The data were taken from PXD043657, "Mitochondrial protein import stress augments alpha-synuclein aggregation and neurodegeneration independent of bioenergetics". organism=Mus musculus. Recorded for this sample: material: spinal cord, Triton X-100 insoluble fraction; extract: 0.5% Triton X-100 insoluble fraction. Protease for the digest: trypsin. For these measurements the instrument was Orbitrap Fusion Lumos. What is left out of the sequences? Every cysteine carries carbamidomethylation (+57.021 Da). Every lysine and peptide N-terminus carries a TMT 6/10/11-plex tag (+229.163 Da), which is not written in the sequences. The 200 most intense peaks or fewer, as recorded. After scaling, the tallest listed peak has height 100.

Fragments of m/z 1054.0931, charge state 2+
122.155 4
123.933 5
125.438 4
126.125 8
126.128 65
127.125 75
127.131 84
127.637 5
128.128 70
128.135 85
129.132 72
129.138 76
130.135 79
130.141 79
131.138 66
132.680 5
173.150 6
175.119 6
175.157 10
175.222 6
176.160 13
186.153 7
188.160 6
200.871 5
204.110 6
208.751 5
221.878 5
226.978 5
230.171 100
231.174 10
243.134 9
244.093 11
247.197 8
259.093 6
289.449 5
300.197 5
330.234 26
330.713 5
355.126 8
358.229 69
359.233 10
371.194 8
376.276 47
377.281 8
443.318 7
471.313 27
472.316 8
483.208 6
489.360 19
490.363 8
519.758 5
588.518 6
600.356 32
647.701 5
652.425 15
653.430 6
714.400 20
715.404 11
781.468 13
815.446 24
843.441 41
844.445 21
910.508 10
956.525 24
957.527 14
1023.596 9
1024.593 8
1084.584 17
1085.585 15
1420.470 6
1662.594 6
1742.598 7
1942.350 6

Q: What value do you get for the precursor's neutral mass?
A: It comes to 2106.172 Da, via (m/z − 1.00728) × 2.

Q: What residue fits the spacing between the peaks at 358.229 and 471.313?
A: The difference is 113.084, which corresponds to leucine or isoleucine (L/I), residue mass 113.084.

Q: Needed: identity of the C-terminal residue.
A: Lysine, i.e. K.

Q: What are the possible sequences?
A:
#1 QLENELQLEEYLK | 99%

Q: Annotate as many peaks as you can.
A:
- 126.125: reporter ion
- 126.128: reporter ion
- 127.125: reporter ion
- 127.131: reporter ion
- 128.128: reporter ion
- 128.135: reporter ion
- 129.132: reporter ion
- 129.138: reporter ion
- 130.135: reporter ion
- 130.141: reporter ion
- 131.138: reporter ion
- 230.171: cleaved tag
- 231.174: cleaved tag+i
- 243.134: LE internal
- 244.093: EN internal
- 259.093: EE internal
- 330.234: a1
- 358.229: b1
- 359.233: b1+i
- 371.194: ELQ internal
- 376.276: y1
- 377.281: y1+i
- 443.318: a2
- 471.313: b2
- 472.316: b2+i
- 489.360: y2
- 490.363: y2+i
- 600.356: b3
- 652.425: y3
- 653.430: y3+i
- 714.400: b4
- 715.404: b4+i
- 781.468: y4
- 815.446: a5
- 843.441: b5
- 844.445: b5+i
- 910.508: y5
- 956.525: b6
- 957.527: b6+i
- 1023.596: y6
- 1024.593: y6+i
- 1084.584: b7
- 1085.585: b7+i